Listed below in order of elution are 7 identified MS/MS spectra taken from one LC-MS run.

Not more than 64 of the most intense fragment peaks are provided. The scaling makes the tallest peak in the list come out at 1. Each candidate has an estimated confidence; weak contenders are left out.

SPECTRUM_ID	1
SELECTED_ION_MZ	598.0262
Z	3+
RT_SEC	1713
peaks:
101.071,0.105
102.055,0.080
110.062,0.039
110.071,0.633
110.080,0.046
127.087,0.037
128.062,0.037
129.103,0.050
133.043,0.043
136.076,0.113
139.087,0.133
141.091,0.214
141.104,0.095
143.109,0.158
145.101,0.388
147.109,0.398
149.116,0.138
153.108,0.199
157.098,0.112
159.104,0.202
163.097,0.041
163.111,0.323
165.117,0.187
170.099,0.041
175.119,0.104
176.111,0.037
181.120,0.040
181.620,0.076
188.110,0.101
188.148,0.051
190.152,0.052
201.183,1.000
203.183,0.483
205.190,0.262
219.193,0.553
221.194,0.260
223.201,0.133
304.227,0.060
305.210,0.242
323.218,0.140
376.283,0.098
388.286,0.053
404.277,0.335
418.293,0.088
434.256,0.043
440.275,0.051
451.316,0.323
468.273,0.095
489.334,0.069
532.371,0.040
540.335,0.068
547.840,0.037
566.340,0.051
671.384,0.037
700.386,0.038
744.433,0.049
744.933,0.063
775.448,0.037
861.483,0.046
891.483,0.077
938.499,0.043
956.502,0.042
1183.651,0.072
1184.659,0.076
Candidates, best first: {"(+304.21)-VK(+304.21)ENFDK(+304.21)": "90%"}
Bonds covered: 5 of 6
Annotation:
404.277: b1+
451.316: y1+
305.210: intact tag
376.283: a1+
102.055: Imm-E
540.335: b4++
566.340: y2+
938.499: y5-H2O+
956.502: y5+
671.384: b6++

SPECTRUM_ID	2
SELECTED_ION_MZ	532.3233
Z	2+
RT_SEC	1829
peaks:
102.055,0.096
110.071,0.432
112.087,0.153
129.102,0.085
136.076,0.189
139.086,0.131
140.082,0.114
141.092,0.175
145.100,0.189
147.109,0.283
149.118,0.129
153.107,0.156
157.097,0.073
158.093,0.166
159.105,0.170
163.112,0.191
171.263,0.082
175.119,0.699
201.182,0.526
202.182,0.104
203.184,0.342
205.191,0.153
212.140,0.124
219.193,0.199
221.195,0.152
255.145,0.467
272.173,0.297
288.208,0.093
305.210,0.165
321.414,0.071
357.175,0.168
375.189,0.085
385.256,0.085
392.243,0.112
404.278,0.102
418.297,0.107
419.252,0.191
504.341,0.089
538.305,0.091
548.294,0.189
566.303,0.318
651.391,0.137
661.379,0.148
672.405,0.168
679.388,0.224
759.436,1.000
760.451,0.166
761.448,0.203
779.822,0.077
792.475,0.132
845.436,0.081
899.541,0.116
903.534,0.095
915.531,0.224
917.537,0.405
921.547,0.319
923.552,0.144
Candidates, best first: {"(+304.21)-SSSILPR": "95%"}
Bonds covered: 5 of 6
Annotation:
175.119: y1+
255.145: y2-NH3+
566.303: b3+
272.173: y2+
679.388: b4+
548.294: b3-H2O+
672.405: y6+
158.093: y1-NH3+
305.210: intact tag
112.087: Imm-R-NH3
661.379: b4-H2O+
792.475: b5+
392.243: b1+
538.305: a3+
385.256: y3+

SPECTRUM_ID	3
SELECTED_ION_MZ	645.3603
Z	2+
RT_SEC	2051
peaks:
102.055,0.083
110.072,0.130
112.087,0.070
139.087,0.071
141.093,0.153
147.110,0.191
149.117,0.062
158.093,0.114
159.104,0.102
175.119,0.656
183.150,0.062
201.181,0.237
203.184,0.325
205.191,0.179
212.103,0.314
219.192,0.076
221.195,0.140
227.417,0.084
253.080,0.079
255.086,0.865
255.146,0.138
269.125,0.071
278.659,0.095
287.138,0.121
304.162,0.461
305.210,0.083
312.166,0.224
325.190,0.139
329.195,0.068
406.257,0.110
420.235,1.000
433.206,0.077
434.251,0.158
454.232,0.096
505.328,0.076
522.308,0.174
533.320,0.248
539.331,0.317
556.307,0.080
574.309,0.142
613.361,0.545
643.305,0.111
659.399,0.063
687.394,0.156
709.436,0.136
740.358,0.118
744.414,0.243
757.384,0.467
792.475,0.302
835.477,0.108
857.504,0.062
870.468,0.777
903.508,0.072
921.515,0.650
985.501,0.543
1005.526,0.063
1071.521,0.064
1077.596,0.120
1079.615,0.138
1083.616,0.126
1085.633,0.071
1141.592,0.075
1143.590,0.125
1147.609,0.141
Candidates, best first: {"(+304.21)-DLPNIEER": "90%"}
Bonds covered: 6 of 7
Annotation:
870.468: y7+
175.119: y1+
757.384: y6+
304.162: y2+
533.320: b2+
744.414: b4+
325.190: internal LPN
287.138: y2-NH3+
740.358: y6-NH3+
158.093: y1-NH3+
643.305: y5-NH3+
454.232: internal PNIE
102.055: Imm-E
305.210: intact tag
433.206: y3+
505.328: a2+
112.087: Imm-R-NH3
857.504: b5+

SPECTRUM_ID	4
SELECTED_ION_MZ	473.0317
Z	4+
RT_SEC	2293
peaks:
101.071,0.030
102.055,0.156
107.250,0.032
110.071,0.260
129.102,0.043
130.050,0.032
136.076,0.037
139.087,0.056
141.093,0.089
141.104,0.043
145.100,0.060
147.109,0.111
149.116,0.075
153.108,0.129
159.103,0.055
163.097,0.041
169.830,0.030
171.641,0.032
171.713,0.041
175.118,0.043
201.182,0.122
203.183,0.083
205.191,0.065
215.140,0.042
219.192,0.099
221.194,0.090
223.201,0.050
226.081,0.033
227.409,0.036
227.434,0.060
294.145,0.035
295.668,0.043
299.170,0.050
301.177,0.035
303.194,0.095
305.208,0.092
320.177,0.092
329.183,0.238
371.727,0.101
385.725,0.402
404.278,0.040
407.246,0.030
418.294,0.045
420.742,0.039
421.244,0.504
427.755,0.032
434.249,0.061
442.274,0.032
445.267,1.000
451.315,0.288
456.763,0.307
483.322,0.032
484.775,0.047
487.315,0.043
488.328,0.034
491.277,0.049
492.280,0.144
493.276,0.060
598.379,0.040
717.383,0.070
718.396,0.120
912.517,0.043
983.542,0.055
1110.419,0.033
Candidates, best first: {"(+304.21)-HSQLAAAVENLK(+304.21)": "98%"}
Bonds covered: 7 of 11
Annotation:
445.267: y5-NH3++
421.244: b5++
385.725: b4++
456.763: b6++
451.315: y1+
110.071: Imm-H
329.183: b3++
102.055: Imm-E
492.280: b7++
320.177: b3-H2O++
983.542: b7+
912.517: b6+
442.274: b1+
101.071: Imm-Q

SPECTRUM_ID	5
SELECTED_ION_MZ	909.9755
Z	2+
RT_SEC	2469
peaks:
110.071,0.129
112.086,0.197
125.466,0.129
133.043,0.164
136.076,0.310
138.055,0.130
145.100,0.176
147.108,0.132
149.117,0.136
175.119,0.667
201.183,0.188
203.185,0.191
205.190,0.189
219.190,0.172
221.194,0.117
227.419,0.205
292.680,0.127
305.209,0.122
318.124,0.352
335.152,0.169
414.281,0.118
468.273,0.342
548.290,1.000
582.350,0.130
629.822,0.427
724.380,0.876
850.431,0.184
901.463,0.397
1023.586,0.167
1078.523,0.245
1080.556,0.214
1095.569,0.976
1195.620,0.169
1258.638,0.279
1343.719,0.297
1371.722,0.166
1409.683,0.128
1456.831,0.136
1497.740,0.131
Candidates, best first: {"(+304.21)-YRDQIDYIIC(+57.02)R": "99%"}
Bonds covered: 7 of 10
Annotation:
548.290: b6++
1095.569: b6+
724.380: y5+
175.119: y1+
629.822: b7++
901.463: precursor-NH3++
318.124: y2-NH3+
468.273: b1+
136.076: Imm-Y
1343.719: a8+
1258.638: b7+
1080.556: y8+
112.086: Imm-R-NH3
850.431: b4-NH3+
335.152: y2+
1371.722: b8+
133.043: Imm-C(cam)

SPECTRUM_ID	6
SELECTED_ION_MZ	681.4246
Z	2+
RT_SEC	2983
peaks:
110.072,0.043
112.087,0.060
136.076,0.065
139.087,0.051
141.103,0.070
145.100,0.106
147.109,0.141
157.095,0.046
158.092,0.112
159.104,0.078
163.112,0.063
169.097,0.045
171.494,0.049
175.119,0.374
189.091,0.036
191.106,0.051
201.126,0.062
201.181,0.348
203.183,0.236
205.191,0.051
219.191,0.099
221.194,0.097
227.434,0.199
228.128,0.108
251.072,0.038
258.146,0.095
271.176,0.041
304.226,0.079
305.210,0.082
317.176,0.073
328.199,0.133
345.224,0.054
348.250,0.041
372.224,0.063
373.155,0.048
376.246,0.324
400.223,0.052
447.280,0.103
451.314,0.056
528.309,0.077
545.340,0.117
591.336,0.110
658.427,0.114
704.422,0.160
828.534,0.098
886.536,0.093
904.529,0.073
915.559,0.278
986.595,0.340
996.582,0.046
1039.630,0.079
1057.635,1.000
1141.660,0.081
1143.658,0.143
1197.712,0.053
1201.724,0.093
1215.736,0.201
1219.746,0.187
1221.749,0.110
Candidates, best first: {"(+304.21)-AASGLLSIGLR": "99%"}
Bonds covered: 9 of 10
Annotation:
175.119: y1+
986.595: y10+
376.246: b1+
915.559: y9+
704.422: b5+
328.199: y3-NH3+
545.340: y5+
658.427: y6+
158.092: y1-NH3+
591.336: b4+
447.280: b2+
828.534: y8+
258.146: internal SGL
886.536: b7-H2O+
305.210: intact tag
528.309: y5-NH3+
904.529: b7+
112.087: Imm-R-NH3
345.224: y3+
271.176: y2-NH3+
348.250: a1+

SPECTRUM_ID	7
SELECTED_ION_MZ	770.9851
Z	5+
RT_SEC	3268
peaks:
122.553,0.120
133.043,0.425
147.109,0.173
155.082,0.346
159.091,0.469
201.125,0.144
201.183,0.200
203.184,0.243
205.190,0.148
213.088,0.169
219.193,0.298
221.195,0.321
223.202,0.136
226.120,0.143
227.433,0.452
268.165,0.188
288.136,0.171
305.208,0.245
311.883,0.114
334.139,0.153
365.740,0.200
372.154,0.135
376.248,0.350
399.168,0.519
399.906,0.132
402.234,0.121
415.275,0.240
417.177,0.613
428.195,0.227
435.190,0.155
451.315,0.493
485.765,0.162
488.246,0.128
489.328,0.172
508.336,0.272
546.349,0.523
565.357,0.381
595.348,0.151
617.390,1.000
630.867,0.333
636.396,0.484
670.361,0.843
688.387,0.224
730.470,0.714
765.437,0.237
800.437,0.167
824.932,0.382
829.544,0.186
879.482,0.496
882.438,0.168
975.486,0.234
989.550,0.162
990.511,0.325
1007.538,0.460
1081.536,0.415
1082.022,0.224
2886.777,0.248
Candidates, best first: {"(+304.21)-ALGALVDSC(+57.02)APGLC(+57.02)PDWDSWDASK(+304.21)PVNNAR": "90%"}
Bonds covered: 14 of 29
Annotation:
617.390: b4+
670.361: y6+
730.470: b5+
546.349: b3+
159.091: Imm-W
133.043: Imm-C(cam)
1081.536: y16++
824.932: y12++
376.248: b1+
630.867: y9++
975.486: y14++
428.195: internal PGLC(+57.02)
688.387: y10++
268.165: internal PGL
829.544: b6+
489.328: b2+
882.438: y13++
595.348: y8++

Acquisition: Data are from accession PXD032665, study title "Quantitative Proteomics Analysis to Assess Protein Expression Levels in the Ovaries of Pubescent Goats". Sample from Capra hircus. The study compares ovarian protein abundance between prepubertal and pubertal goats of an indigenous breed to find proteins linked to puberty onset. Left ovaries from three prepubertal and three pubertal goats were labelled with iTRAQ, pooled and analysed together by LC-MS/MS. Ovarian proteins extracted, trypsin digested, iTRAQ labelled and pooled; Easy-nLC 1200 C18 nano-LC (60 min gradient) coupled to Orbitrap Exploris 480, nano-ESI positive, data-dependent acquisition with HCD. Digested with trypsin.